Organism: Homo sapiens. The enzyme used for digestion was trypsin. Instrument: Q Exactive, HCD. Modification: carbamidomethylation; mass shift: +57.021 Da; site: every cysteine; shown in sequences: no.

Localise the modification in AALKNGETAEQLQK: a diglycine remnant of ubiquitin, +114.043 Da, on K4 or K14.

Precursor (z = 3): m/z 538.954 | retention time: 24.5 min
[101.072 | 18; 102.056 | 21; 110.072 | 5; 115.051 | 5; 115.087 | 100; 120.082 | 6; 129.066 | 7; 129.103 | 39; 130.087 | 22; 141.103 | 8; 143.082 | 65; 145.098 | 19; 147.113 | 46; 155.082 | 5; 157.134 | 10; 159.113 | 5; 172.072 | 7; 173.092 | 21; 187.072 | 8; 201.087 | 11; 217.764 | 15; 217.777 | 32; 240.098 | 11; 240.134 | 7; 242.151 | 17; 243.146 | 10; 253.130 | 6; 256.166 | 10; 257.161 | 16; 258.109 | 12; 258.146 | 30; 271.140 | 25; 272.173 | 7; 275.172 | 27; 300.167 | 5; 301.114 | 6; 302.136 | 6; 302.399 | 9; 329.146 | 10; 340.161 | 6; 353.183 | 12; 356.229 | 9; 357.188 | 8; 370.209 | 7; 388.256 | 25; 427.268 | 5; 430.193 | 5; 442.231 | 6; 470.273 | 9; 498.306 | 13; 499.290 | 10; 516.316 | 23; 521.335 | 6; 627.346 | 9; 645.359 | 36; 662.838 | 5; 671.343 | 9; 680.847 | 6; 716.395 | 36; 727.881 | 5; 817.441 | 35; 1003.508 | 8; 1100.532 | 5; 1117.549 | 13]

K4 is the site: AALK(+114.04)NGETAEQLQK. The site that agrees with y1 at 147.113, y5 at 645.359 and y6 at 716.395 is K4 and not K14.

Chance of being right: 99%
Identified fragments: y1 = 147.113; y2 = 275.172; y3 = 388.256; y4 = 516.316; y5 = 645.359; y6 = 716.395; y7 = 817.441; y9 = 1003.508; y10 = 1117.549; b2 = 143.082; b3 = 256.166; b4 = 498.306; y1-18 = 129.103; y1-17 = 130.087; y2-18 = 257.161; y2-17 = 258.146; y4-17 = 499.290; y5-18 = 627.346; y10-17 = 1100.532; y11-18^2+ = 671.343; y12-18^2+ = 727.881; a2 = 115.087; int TA-28 = 145.098; int TA-18 = 155.082; int NG = 172.072; int TA = 173.092; int GE = 187.072; int AE = 201.087; int EQ-18 = 240.098; int QL = 242.151; int EQ = 258.109; int NGE = 301.114; int ETA = 302.136; int AEQ = 329.146; int LK(+114.04) = 356.229; int K(+114.04)N = 357.188; int QLQ = 370.209; int ALK(+114.04) = 427.268; int TAEQ = 430.193; int AEQL = 442.231; int LK(+114.04)N = 470.273; immonium Q = 101.072; immonium E = 102.056